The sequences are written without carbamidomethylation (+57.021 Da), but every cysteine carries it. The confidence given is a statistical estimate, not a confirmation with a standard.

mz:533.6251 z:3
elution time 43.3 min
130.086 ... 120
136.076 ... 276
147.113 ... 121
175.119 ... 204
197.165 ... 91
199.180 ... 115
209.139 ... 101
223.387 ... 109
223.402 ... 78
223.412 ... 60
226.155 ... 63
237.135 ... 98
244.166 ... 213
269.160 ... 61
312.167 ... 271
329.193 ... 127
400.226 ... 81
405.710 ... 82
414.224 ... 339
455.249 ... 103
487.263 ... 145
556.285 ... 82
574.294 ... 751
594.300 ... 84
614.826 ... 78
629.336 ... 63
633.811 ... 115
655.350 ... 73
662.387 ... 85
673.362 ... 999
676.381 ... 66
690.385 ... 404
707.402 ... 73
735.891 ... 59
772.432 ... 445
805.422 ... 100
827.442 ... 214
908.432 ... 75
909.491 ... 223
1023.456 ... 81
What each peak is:
175.119,y1 +R
329.193,y3 +PG
487.263,y5 +GT
574.294,y6 +S
673.362,y7 +V
772.432,y8 +V
909.491,y9 +H
455.249,y9++
614.826,y12++ +YGV
735.891,y14++ +LE
690.385,b6
827.442,b7 +H
414.224,b7++
312.167,y3-NH3
556.285,y6-H2O
655.350,y7-H2O
405.710,b7-NH3++
662.387,a6
209.139,int. VH-CO
237.135,int. VH
136.076,immonium Y
Suggested sequence: KLEYGVHVVSGTPGR
Match probability: 99%
Molecular formula: C71H115N21O21; Mass error: -2.6 ppm; Bonds covered: 9 of 14; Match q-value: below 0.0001; From protein: RNA helicase (KK1_016876, A0A151T5P5); Location: 147-161; Organism: Cajanus cajan; Precursor neutral mass: 1597.853 Da; Order not shown by the fragments: L2-E3, Y4-V6, G11-T12, P13-G14

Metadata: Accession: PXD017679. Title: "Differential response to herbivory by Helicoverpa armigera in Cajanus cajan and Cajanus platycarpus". Species of origin: Cajanus cajan. Experimental condition: material: leaf. Cleavage enzyme: trypsin. Mass spectrometer: Q Exactive HF.